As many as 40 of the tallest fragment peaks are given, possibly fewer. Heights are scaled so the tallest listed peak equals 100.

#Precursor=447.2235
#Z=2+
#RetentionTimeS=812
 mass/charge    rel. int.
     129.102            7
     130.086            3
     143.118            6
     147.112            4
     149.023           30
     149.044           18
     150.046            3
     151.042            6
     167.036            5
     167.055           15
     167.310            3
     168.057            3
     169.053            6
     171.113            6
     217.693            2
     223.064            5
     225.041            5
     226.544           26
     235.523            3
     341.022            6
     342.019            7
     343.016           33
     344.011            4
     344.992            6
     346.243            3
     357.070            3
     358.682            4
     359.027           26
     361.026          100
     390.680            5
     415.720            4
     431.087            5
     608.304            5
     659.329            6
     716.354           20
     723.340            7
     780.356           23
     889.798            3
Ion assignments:
147.112: y1
346.243: y3
608.304: y5
723.340: y6
780.356: y7
390.680: y7++
171.113: b2
129.102: y1-H2O
130.086: y1-NH3
659.329: y6-CH4SO
716.354: y7-CH4SO
358.682: y7-CH4SO++
143.118: a2
Proposed peptide: LGDDM[+15.9949]KAK - 90%
Modified residues: oxidation on M5; Formula: C36H64N10O14S; Calculated monoisotopic mass: 892.4324 Da; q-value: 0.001; Protein match: Ferredoxin (CBS1_07995, A0ABX5QT23); Residues: 26-33; Neutral mass: 892.432 Da

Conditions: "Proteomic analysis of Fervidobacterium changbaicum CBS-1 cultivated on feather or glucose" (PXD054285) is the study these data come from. In terms of species, the sample is from Fervidobacterium changbaicum. Sample details: strain: CBS-1; genome: CP026721. Protease for the digest: trypsin. Note that the instrument was Orbitrap Exploris 480.